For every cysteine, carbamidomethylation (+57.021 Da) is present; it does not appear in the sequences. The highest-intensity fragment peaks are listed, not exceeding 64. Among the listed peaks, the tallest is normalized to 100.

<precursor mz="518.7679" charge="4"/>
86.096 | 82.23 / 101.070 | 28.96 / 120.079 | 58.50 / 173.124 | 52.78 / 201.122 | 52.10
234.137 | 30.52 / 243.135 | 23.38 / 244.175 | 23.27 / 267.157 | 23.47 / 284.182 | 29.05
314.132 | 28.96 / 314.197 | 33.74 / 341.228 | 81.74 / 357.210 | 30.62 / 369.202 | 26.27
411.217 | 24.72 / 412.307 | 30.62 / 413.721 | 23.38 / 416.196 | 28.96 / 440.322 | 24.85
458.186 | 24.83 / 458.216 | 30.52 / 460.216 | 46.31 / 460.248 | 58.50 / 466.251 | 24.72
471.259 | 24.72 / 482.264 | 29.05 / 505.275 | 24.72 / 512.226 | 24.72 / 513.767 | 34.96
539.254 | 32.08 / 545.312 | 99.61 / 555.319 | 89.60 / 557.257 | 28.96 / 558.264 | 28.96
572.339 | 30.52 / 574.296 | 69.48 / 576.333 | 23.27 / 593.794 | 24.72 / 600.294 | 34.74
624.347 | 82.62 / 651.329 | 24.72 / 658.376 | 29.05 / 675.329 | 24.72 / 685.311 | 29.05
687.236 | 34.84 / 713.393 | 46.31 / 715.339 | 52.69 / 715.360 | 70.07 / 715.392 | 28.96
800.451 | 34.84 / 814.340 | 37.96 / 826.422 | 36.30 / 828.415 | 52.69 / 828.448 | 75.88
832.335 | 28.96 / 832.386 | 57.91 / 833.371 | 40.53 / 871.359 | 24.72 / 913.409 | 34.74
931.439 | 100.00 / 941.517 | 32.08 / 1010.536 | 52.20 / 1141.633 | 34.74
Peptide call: RAIVDCIISIVEENPESK
Confidence: 90%
Theoretical neutral mass: 2071.0620 Da
Precursor error: -9.4 ppm
Cleavages seen: 7 of 17
Protein: Coatomer subunit gamma-2 (COPG2, Q9UBF2)
Position in protein: 415-432
Species: Homo sapiens
Measured neutral mass: 2071.042 Da
Order not fixed by the main ion series: R1-I3, V4-D5, S9-I10, V11-N14, P15-K18
Peaks accounted for: y4 = 460.248, y8 = 931.439, b3 = 341.228, b5 = 555.319, b6 = 715.360, b7 = 828.448, b8 = 941.517, b8++ = 471.259, b10 = 1141.633, y5-NH3 = 557.257, y6-H2O = 685.311, y7-H2O = 814.340, y8-H2O = 913.409, y9-H2O++ = 513.767, b9-H2O = 1010.536, int. PES = 314.132, imm(L/I) = 86.096

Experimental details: In terms of species, the sample is from Homo sapiens. The sample: strain: 414C2 induced pluripotent stem cell line; material: cells. Digested with trypsin. Run on TripleTOF 5600.